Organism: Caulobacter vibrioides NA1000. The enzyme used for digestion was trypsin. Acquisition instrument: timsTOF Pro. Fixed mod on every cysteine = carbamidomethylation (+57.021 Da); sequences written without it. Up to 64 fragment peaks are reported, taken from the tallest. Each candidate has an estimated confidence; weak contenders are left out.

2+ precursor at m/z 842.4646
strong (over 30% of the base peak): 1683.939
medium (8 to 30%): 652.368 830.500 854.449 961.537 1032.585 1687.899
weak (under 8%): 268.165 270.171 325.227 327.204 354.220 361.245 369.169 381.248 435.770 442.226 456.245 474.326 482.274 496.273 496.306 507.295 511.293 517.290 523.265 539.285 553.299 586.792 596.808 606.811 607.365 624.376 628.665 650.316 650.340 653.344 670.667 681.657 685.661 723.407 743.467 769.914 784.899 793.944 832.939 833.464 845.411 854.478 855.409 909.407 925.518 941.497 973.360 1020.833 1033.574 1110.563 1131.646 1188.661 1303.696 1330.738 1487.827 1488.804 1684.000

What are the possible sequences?
PVAIDGVAMSPATLLTK 99%

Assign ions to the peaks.
268.165 [b3], 361.245 [y3], 381.248 [b4], 474.326 [y4], 496.273 [b5], 553.299 [b6], 624.376 [a7], 652.368 [b7], 723.407 [b8], 743.467 [y7], 793.944 [y16^2], 830.500 [y8], 833.464 [parent-H2O^2], 854.449 [b9], 961.537 [y9], 1032.585 [y10], 1131.646 [y11], 1188.661 [y12], 1303.696 [y13], 1487.827 [y15], 1683.939 [parent]

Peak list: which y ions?
y3, y4, y7, y8, y9, y10, y11, y12, y13, y15 and y16.